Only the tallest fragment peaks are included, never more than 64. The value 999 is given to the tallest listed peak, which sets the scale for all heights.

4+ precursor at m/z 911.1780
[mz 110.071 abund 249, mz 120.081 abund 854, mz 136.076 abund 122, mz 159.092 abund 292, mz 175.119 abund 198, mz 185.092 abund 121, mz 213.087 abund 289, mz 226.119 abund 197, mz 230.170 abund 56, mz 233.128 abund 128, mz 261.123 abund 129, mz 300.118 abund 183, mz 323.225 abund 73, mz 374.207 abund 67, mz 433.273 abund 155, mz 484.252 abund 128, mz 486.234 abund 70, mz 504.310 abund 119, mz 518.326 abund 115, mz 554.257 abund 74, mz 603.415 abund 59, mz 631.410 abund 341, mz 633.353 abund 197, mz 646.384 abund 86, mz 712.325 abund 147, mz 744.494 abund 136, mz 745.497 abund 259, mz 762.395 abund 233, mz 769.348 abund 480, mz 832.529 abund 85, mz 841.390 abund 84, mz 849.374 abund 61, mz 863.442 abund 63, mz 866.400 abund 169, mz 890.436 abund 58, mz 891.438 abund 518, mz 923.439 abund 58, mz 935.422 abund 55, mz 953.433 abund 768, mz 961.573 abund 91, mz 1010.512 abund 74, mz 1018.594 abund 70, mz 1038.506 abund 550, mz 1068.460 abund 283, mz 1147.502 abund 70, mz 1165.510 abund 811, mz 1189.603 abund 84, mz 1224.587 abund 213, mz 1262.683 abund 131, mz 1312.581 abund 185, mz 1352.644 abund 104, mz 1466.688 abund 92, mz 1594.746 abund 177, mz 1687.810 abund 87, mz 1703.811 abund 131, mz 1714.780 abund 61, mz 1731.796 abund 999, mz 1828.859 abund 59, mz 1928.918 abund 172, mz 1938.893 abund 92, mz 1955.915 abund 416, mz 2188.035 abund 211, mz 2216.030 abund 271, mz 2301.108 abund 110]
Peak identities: 175.119 (y1), 554.257 (y4), 712.325 (y6), 769.348 (y7), 866.400 (y8), 953.433 (y9), 1068.460 (y10), 1165.510 (y11), 1312.581 (y12), 433.273 (b1), 504.310 (b2), 633.353 (b3), 762.395 (b4), 891.438 (b5), 1038.506 (b6), 1224.587 (b7), 1352.644 (b8), 1466.688 (b9), 1594.746 (b10), 1731.796 (b11), 1828.859 (b12), 849.374 (y8-17), 935.422 (y9-18), 1147.502 (y11-18), 1714.780 (b11-17), 1938.893 (b13-18), 863.442 (a5), 1010.512 (a6), 1703.811 (a11), 185.092 (int(SP)), 213.087 (int(PD)), 226.119 (int(PQ)), 233.128 (int(PY-28)), 261.123 (int(PY)), 300.118 (int(PDS)), 374.207 (int(PYI)), 486.234 (int(PQPY)), 110.071 (imm. H), 120.081 (imm. F), 136.076 (imm. Y), 159.092 (imm. W)
Ranked matches:
* (+304.21)-QAEEEFWQNQHPQPYIFPDSPGGTSYER | 0.99
Modified residues: a TMTpro tag on the N-terminus; Elemental formula: C158[13C]7H230N40[15N]2O52; Theoretical neutral mass: 3640.6820 Da; Bond coverage: 21 of 27; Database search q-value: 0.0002; Source protein: NADH dehydrogenase [ubiquinone] 1 beta subcomplex subunit 9 (Ndufb9, B5DER0); Species: Rattus norvegicus; Measured neutral mass: 3640.683 Da; Stretches of unproven order: Q13-I16, G23-T24, S25-E27

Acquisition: Taxon: Rattus norvegicus. Sample details: material: hippocampus; time: young adult (8 weeks old at start); tmt mix: ethanol gavage and water gavage rats; fraction: 14. Proteins were proteolysed with trypsin. Data acquired on Q Exactive HF.